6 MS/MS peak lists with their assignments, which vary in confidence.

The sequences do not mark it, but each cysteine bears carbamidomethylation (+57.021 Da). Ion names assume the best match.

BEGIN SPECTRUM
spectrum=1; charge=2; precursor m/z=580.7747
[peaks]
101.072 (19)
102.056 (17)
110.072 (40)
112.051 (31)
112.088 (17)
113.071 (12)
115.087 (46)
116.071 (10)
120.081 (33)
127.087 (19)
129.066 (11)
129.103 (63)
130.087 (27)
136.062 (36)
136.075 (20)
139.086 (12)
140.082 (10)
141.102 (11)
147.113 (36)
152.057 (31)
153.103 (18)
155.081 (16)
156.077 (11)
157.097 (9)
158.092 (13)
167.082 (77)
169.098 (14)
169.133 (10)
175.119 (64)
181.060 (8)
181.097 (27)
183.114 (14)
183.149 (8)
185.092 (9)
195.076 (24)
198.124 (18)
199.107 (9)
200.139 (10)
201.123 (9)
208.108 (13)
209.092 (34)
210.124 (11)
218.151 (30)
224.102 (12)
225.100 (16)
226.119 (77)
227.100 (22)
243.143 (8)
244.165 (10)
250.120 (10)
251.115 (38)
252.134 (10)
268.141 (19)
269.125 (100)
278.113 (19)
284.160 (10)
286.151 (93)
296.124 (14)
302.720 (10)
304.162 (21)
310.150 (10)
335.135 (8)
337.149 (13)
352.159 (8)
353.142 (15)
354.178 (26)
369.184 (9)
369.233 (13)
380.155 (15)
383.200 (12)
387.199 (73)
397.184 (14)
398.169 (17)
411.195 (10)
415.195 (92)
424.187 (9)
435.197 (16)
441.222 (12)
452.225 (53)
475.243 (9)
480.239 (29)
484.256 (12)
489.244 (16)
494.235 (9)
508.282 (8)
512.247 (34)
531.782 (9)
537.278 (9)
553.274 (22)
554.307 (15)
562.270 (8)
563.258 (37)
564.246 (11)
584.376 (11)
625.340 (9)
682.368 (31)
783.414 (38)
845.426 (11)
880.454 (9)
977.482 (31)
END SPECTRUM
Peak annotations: 175.119 [y1 +R] | 304.162 [y2 +E] | 441.222 [y3 +H] | 554.307 [y4 +L] | 625.340 [y5 +A] | 682.368 [y6 +G] | 783.414 [y7 +T] | 880.454 [y8 +P] | 158.092 [y1-NH3] | 286.151 [y2-H2O] | 537.278 [y4-NH3] | 383.200 [y7-H2O²⁺] | 475.243 [y9-H3PO4²⁺] | 183.114 [b2-H3PO4] | 531.782 [prec-H3PO4²⁺] | 102.056 [imm E] | 110.072 [imm H] | 112.088 [imm R-NH3]
Top hit: IS(ph)PTGALHER
Estimated confidence: 98%
Chemical formula: C46H78N15O18P
Error: -3.3 ppm
Bonds covered: 8 of 9

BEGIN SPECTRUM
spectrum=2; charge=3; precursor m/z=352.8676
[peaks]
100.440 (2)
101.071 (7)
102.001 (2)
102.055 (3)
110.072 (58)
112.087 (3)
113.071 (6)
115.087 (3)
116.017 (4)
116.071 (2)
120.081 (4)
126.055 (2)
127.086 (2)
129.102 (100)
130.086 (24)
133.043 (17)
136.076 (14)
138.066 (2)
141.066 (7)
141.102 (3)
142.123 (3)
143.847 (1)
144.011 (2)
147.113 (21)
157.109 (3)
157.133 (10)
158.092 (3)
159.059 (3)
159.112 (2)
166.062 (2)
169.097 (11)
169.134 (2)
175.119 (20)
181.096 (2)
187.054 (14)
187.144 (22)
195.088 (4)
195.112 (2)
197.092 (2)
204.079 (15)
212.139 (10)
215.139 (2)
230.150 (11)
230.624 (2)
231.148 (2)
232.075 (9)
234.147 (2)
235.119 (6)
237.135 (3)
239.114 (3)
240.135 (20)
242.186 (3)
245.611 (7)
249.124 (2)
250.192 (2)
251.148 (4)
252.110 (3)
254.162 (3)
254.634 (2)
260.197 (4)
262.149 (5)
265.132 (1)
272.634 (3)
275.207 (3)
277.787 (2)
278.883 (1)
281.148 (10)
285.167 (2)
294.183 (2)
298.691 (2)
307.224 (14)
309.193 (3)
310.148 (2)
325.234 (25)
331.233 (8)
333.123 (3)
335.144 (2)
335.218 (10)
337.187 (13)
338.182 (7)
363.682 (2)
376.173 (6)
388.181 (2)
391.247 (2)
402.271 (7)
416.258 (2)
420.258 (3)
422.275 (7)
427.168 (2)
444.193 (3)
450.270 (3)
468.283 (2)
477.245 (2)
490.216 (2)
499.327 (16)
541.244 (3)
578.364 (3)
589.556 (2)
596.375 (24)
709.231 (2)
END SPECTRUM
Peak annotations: 147.113 [y1 +K] | 260.197 [y2 +I] | 331.233 [y3 +A] | 402.271 [y4 +A] | 499.327 [y5 +P] | 596.375 [y6 +P] | 298.691 [y6²⁺] | 232.075 [b2 +CA] | 333.123 [b3 +T] | 363.682 [b7²⁺] | 129.102 [y1-H2O] | 130.086 [y1-NH3] | 242.186 [y2-H2O] | 444.193 [b4-NH3] | 541.244 [b5-NH3] | 133.043 [a1] | 204.079 [a2] | 240.135 [int PAA] | 337.187 [int PPAA] | 450.270 [int PPAAI]
Top hit: CATKPPAAIK
Estimated confidence: 99%
Chemical formula: C46H81N13O13S
Error: +1.2 ppm
Bonds covered: 8 of 9

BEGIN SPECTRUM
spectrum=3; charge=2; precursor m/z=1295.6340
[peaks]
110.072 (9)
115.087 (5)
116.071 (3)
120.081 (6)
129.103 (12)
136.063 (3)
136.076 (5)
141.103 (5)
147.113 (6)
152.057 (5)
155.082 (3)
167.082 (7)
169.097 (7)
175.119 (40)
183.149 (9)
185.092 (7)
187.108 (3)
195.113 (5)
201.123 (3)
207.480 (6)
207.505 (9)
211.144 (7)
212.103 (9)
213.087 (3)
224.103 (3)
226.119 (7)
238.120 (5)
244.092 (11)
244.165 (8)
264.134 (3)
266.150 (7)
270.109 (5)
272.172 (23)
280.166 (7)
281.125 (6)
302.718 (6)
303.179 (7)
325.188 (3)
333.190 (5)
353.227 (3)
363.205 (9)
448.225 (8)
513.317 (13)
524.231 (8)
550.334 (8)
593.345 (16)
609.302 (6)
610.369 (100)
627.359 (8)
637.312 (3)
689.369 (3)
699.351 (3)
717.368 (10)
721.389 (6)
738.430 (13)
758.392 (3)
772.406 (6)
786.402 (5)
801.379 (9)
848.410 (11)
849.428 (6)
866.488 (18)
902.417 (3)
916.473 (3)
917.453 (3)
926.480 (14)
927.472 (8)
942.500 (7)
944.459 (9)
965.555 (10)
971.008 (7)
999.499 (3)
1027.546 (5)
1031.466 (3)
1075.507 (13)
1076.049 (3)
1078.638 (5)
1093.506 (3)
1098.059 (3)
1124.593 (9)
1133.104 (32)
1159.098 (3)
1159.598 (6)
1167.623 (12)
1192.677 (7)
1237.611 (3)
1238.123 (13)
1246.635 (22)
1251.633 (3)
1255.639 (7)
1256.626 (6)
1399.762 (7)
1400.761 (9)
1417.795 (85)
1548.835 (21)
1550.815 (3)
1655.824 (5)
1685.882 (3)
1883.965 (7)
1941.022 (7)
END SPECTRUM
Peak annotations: 175.119 [y1 +R] | 303.179 [y2 +Q] | 513.317 [y4 +PI] | 610.369 [y5 +P] | 738.430 [y6 +Q] | 866.488 [y7 +Q] | 965.555 [y8 +V] | 1078.638 [y9 +L] | 1192.677 [y10 +N] | 1417.795 [y12 +PQ] | 1548.835 [y13 +M] | 1685.882 [y14 +H] | 942.500 [y16²⁺ +PT] | 1941.022 [y17 +G] | 971.008 [y17²⁺] | 1027.546 [y18²⁺ +L] | 1133.104 [y20²⁺ +PN] | 593.345 [y5-NH3] | 1400.761 [y12-NH3] | 1076.049 [y19-NH3²⁺] | 1124.593 [y20-NH3²⁺] | 1167.623 [y21-H3PO4²⁺] | 609.302 [b7-H3PO4] | 944.459 [b10-H3PO4] | 1075.507 [b11-H3PO4] | 1159.598 [b22-H3PO4²⁺] | 1246.635 [prec-H3PO4²⁺] | 155.082 [int GP] | 183.149 [int PI-CO] | 195.113 [int PP] | 211.144 [int PI] | 212.103 [int PN] | 226.119 [int PQ] | 325.188 [int PNL] | 110.072 [imm H]
Top hit: TGS(ph)PNLGPTHMPQNLVQQPPIQR
Estimated confidence: 65%
Lower-ranked matches: T(ph)GSPNLGPTHMPQNLVQQPPIQR, 35%
The doubt is over which residue is modified.

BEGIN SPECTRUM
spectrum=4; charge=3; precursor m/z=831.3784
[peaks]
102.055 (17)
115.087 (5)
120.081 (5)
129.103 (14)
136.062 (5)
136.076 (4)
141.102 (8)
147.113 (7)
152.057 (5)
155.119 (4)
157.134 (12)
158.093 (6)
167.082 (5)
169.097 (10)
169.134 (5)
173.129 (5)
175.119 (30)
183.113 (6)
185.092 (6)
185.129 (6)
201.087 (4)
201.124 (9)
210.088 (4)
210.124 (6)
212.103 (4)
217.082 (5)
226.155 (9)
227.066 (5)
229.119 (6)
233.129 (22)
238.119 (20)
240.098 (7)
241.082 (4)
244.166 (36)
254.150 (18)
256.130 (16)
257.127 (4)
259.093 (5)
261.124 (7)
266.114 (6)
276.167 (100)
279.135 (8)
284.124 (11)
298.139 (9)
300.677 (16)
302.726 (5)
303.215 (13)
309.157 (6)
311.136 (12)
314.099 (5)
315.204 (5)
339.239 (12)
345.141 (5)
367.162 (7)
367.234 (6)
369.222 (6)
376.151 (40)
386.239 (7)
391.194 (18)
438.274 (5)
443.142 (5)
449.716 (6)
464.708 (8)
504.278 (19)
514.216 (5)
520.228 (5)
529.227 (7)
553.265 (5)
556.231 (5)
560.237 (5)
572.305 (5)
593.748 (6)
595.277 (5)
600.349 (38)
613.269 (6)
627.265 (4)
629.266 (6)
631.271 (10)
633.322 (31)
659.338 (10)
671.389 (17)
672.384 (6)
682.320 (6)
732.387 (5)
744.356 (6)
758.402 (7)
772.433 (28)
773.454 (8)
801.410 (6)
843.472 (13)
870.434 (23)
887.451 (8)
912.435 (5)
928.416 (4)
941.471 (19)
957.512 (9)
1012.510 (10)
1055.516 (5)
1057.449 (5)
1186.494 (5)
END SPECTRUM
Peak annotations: 175.119 [y1 +R] | 303.215 [y2 +K] | 600.349 [y5 +PAE] | 300.677 [y5²⁺] | 671.389 [y6 +A] | 772.433 [y7 +T] | 843.472 [y8 +A] | 957.512 [y9 +N] | 185.129 [b2 +AL] | 158.093 [y1-NH3] | 254.150 [b3-H3PO4] | 367.234 [b4-H3PO4] | 438.274 [b5-H3PO4] | 157.134 [a2] | 298.139 [int PAE] | 102.055 [imm E]
Top hit: ALS(ph)LAS(ph)TKGGSSDAENATAPAEKR
Estimated confidence: 25%
Lower-ranked matches: ALS(ph)LAST(ph)KGGSSDAENATAPAEKR, 20%; ALS(ph)LASTKGGSS(ph)DAENATAPAEKR, 15%; ALS(ph)LASTKGGS(ph)SDAENATAPAEKR, 10%
The doubt is over which residue is modified.

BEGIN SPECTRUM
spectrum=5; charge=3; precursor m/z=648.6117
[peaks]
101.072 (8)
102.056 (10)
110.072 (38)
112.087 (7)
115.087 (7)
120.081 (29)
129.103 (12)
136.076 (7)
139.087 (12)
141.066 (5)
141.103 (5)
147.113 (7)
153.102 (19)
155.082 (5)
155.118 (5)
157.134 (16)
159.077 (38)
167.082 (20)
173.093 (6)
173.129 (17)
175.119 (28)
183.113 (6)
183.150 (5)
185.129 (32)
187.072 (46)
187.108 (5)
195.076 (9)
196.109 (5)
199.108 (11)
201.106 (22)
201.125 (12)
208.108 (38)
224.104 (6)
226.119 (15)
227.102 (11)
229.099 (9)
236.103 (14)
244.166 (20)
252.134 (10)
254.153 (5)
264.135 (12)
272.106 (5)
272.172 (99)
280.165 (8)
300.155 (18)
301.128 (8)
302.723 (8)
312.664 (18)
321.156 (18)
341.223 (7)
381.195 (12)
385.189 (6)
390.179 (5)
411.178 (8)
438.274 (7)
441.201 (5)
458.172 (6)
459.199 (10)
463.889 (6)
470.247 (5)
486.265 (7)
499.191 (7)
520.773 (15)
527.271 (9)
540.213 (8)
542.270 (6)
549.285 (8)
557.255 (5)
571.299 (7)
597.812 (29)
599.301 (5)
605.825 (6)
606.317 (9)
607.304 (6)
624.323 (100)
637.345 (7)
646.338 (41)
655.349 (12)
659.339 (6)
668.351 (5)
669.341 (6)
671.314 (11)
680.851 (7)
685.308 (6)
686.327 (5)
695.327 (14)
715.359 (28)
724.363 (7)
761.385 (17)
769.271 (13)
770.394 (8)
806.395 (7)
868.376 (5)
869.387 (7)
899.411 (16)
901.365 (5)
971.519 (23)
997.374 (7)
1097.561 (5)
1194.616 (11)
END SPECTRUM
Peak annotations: 175.119 [y1 +R] | 520.773 [y8²⁺] | 1097.561 [y9 +G] | 549.285 [y9²⁺] | 187.072 [b2 +AD] | 159.077 [a2] | 101.072 [imm Q] | 110.072 [imm H] | 112.087 [imm R-NH3]
Top hit: ADQGGS(ph)NHGIARTS(ph)RTR
Estimated confidence: 40%
Lower-ranked matches: ADQGGS(ph)NHGIARTSRT(ph)R, 25%; ADQGGS(ph)NHGIART(ph)SRTR, 25%
The doubt is over which residue is modified.

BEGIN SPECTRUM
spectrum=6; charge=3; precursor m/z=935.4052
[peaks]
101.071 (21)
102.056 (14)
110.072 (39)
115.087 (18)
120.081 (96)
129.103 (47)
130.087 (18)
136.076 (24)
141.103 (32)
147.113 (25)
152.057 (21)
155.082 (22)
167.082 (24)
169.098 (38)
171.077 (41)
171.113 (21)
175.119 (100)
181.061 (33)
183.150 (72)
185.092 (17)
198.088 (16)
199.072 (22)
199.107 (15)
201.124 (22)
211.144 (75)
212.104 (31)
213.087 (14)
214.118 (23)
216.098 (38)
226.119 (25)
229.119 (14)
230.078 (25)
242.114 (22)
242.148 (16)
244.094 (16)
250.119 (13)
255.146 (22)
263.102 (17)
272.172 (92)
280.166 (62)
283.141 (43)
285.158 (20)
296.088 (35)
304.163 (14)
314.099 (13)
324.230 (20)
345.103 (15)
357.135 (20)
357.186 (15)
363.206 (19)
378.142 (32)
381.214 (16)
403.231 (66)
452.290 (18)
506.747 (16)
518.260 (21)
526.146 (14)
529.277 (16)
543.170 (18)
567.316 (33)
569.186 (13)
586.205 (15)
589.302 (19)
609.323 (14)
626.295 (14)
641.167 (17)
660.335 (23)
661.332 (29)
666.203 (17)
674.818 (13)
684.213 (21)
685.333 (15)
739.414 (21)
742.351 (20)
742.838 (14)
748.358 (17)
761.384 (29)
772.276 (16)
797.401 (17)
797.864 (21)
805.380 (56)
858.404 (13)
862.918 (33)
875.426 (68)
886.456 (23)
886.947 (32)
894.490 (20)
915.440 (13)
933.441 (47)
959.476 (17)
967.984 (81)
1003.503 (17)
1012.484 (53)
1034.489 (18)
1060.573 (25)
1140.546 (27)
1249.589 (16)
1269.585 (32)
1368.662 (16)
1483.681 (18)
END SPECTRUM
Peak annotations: 175.119 [y1 +R] | 304.163 [y2 +E] | 403.231 [y3 +V] | 518.260 [y4 +D] | 589.302 [y5 +A] | 660.335 [y6 +A] | 761.384 [y7 +T] | 875.426 [y8 +N] | 1012.484 [y9 +H] | 506.747 [y9²⁺] | 1140.546 [y10 +Q] | 1269.585 [y11 +E] | 1368.662 [y12 +V] | 1483.681 [y13 +D] | 742.351 [y13²⁺] | 862.918 [y15²⁺ +LQ] | 967.984 [y17²⁺ +PL] | 1003.503 [y18²⁺ +A] | 858.404 [y8-NH3] | 626.295 [y11-H2O²⁺] | 797.864 [y14-NH3²⁺] | 959.476 [y17-NH3²⁺] | 242.114 [b3-H3PO4] | 586.205 [b6-H3PO4] | 772.276 [b8-H3PO4] | 324.230 [int PLL] | 345.103 [int DND] | 452.290 [int PLLQ] | 567.316 [int PLLQD] | 101.071 [imm Q] | 102.056 [imm E] | 110.072 [imm H]
Top hit: AS(ph)TDNDDAPLLQDVEQHNTAADVER
Estimated confidence: 70%
Lower-ranked matches: AST(ph)DNDDAPLLQDVEQHNTAADVER, 25%
The doubt is over which residue is modified.

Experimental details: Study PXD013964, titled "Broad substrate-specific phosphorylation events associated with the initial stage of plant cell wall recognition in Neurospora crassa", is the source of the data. Sample source (organism): Neurospora crassa. Digested with trypsin. What were the spectra measured on? Q Exactive.